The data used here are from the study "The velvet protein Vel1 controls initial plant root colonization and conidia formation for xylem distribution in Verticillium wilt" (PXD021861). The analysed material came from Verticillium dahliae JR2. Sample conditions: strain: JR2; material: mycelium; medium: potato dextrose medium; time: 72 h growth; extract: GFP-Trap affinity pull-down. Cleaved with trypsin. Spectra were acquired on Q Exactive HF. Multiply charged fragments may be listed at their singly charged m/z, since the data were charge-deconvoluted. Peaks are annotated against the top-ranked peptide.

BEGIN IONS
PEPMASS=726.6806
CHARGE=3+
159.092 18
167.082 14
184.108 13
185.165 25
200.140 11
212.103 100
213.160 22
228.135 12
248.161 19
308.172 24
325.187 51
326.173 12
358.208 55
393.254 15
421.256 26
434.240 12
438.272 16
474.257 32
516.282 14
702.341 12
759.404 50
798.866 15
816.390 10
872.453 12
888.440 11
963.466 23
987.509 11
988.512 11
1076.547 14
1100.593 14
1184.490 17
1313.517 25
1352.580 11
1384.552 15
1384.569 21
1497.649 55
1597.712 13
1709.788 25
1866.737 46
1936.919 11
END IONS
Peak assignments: y3 +PNK 358.21, y5 +GT 516.28, y7 +AD 702.34, y8 +N 816.39, y11 +E[Cation:Na]C[Carbamidomethyl]W 1313.52, y12 +A 1384.55, y13 +L 1497.65, y14++ +V 798.87, y15 +L 1709.79, y17 +NI 1936.92, PNI internal 325.19, PNIL internal 438.27, imm(W) 159.09
First choice: GSPNILVLAEC[Carbamidomethyl]WNADGTPNK and a sodium ion in place of a proton (+21.982 Da), position not fixed by the fragments (prob. 0.90)